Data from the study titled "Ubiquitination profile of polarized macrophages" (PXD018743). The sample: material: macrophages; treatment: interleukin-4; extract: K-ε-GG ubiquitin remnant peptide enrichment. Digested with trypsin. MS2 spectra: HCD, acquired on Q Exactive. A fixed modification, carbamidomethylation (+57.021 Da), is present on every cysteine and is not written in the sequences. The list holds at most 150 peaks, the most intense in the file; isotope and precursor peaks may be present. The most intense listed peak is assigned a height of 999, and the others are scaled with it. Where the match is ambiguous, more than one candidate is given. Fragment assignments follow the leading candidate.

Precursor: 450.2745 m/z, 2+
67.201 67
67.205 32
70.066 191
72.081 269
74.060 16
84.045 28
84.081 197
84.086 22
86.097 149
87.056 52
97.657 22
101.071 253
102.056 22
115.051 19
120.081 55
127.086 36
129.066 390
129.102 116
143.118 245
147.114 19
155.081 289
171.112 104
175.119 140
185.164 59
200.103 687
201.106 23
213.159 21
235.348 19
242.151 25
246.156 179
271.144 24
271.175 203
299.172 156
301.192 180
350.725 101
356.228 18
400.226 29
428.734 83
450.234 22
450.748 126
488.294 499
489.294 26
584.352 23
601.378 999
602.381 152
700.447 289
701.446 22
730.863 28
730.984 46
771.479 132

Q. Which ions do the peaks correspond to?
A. 72.081 is imm. V, 86.097 is imm. L/I, 101.071 is a(2), 129.066 is b(2), 143.118 is internal-AV-CO, 171.112 is internal-AV, 175.119 is y(1), 185.164 is internal-VI-CO, 200.103 is b(3), 201.106 is b(3) isotope, 213.159 is internal-VI, 242.151 is internal-AAV, 246.156 is y(2), 271.175 is a(4), 299.172 is b(4), 301.192 is y(4) 2+, 350.725 is y(5) 2+, 356.228 is internal-IK(+114.04), 488.294 is y(3), 489.294 is y(3) isotope, 584.352 is y(4)-NH3, 601.378 is y(4), 602.381 is y(4) isotope, 700.447 is y(5), 701.446 is y(5) isotope, 771.479 is y(6)

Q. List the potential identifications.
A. GAAVIK(+114.04)AR (high)

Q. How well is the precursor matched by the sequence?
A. The theoretical m/z is 450.2747, which gives an error of -0.4 ppm.

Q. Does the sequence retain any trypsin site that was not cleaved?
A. Missed cleavages: none.

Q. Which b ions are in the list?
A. b2, b3 and b4.